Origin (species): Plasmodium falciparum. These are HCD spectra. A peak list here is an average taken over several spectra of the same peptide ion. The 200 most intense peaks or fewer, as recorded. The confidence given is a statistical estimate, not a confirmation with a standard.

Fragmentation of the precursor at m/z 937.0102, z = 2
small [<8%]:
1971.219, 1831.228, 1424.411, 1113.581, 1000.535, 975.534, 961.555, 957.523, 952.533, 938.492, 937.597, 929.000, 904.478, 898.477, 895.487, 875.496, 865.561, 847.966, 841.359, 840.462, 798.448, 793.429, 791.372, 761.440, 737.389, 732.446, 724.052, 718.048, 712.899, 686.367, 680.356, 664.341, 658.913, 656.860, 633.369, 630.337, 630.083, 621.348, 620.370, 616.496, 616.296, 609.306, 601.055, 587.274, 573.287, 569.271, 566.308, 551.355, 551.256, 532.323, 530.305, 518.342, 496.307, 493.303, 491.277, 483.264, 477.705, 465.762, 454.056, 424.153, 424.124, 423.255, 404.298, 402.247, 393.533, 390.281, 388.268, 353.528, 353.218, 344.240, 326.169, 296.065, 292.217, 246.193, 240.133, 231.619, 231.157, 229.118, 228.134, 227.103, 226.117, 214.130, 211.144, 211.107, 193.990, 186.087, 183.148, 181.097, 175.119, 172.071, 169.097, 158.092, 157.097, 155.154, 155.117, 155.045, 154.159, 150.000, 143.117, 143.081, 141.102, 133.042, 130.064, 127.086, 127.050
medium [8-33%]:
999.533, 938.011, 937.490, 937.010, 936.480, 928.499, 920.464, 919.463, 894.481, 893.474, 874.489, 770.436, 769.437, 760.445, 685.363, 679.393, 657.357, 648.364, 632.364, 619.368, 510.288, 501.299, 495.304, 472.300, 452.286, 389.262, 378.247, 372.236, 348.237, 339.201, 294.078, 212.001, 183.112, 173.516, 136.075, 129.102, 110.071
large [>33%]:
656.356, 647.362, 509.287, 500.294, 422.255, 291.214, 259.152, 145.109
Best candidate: (+144.10)-NIQFLNTELFSMK(+144.10) (99%)
Modified residues: an iTRAQ 4-plex tag on the N-terminus and an iTRAQ 4-plex tag on K13
Chemical formula: C80[13C]6H137N19[15N]2O23S
Monoisotopic mass: 1872.0059 Da
Intensity explained: 52%
Stretches of unproven order: none
Peak assignments: b3+ = 500.294, y1+ = 291.214, y3+ = 509.287, y4+ = 656.356, b4+ = 647.362, y2+ = 422.255, intact tag = 145.109, b1+ = 259.152, y5+ = 769.437, a4+ = 619.368, b2+ = 372.236, b3+ isotope = 501.299, a3+ = 472.300, b4+ isotope = 648.364, precursor++ = 937.010, y4+ isotope = 657.357, precursor-NH3++ = 928.499, b5+ = 760.445, b6+ = 874.489, y7+ = 999.533, y3+ isotope = 510.288, y5+ isotope = 770.436, a1+ = 231.157, b6+ isotope = 875.496, y1+ isotope = 292.217, y3-H2O+ = 491.277, b5+ isotope = 761.440, b3-NH3+ = 483.264, a4+ isotope = 620.370, precursor-NH3++ isotope = 929.000, a2+ = 344.240, y8+ = 1113.581, b4-NH3+ = 630.337, y6+ = 898.477, y7+ isotope = 1000.535, y2+ isotope = 423.255, b7+ = 975.534, b7-H2O+ = 957.523, internal LN = 228.134, a5+ = 732.446